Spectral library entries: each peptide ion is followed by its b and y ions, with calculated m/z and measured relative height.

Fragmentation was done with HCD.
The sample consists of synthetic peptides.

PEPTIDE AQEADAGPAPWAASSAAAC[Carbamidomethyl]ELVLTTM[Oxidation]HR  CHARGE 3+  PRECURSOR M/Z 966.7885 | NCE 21
175.1190,6 <y1>; 200.1030,33 <b2>; 329.1456,22 <b3>;
400.1827,14 <b4>; 515.2096,21 <b5>; 560.2609,3 <y4>;
586.2467,35 <b6>; 643.2682,36 <b7>; 661.3086,7 <y5>;
774.3927,7 <y6>; 811.3581,20 <b9>; 831.9005,3 <y15²⁺>;
867.4191,7 <y16²⁺>; 873.4611,4 <y7>; 902.9377,6 <y17²⁺>;
1044.5037,45 <y19²⁺>; 1080.0222,4 <y20²⁺>; 1115.5878,4 <y9>;
1128.5486,100 <y21²⁺>; 1157.0593,99 <y22²⁺>; 1192.5779,36 <y23²⁺>;
1250.0914,39 <y24²⁺>; 1285.6100,22 <y25²⁺>; 1346.6555,3 <y11>;
1350.1312,20 <y26²⁺>

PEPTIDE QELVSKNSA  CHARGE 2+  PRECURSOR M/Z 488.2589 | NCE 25
177.0870,9 <y2>; 258.1085,20 <b2>; 291.1299,5 <y3>;
303.1663,6 <y6²⁺>; 359.7083,9 <y7²⁺>; 371.1925,13 <b3>;
400.2191,4 <b7²⁺>; 419.2249,13 <y4>; 470.2609,12 <b4>;
506.2569,100 <y5>; 605.3253,42 <y6>; 718.4094,43 <y7>

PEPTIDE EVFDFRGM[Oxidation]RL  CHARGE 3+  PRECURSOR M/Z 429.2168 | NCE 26
132.1019,5 <y1>; 229.1183,3 <b2>; 324.6841,4 <y5²⁺>;
398.2184,63 <y6²⁺>; 455.7318,79 <y7²⁺>; 492.2599,2 <y4>;
529.2660,100 <y8²⁺>; 578.8002,4 <y9²⁺>

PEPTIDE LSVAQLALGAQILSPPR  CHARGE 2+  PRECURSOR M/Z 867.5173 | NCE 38
175.1190,19 <y1>; 201.1234,14 <b2>; 272.1717,8 <y2>;
300.1918,8 <b3>; 369.2245,65 <y3>; 371.2289,14 <b4>;
456.2565,36 <y4>; 499.2875,9 <b5>; 569.3406,19 <y5>;
612.3715,5 <b6>; 682.4246,13 <y6>; 683.4086,8 <b7>;
796.4927,1 <b8>; 810.4832,16 <y7>; 881.5203,20 <y8>;
938.5418,100 <y9>; 1051.6259,63 <y10>; 1052.6099,25 <b11>;
1122.6630,84 <y11>; 1235.7471,39 <y12>; 1363.8057,16 <y13>;
1434.8428,8 <y14>